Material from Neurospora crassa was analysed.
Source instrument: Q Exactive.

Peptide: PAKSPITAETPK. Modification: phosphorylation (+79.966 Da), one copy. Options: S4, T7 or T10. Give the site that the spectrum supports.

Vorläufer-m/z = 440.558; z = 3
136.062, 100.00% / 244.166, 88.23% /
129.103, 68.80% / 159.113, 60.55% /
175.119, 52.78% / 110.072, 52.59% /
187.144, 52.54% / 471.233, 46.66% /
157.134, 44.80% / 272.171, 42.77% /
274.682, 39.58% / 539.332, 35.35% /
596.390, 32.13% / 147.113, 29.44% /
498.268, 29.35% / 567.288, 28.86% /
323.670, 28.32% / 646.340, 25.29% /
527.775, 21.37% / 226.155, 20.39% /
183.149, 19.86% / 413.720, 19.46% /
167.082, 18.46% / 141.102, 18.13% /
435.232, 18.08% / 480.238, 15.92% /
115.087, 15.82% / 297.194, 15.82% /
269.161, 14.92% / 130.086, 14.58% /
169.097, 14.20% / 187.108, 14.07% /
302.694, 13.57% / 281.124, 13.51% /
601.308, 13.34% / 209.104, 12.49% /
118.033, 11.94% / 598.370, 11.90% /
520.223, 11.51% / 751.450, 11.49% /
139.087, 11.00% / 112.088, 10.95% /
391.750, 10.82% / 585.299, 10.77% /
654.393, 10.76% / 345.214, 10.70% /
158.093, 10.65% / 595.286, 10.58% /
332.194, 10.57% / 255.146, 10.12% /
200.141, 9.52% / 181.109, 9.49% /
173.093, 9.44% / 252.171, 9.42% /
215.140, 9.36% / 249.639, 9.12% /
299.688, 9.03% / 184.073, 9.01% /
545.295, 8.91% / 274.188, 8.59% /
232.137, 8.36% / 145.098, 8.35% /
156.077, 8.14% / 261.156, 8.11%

The modification resides on S4; written in full, PAKS[Phospho]PITAETPK. b5^2 at 281.124, y6^2 at 323.670 and y6 at 646.340 will fit S4 but will not fit T7. The ion evidence from b5^2 at 281.124, y6^2 at 323.670 and y6 at 646.340 matches a modified S4 and not a modification on T10.

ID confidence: confident
Fragment matches: 244.17 is y2 | 129.10 is y1-H2O | 147.11 is y1 | 567.29 is y10-H2O^2 | 323.67 is y6^2 | 646.34 is y6 | 226.16 is y2-H2O | 141.10 is a2 | 297.19 is b3 | 130.09 is y1-NH3 | 169.10 is b2 | 281.12 is b5^2 | 345.21 is y3 | 545.30 is y5 | 232.14 is b5-H3PO4^2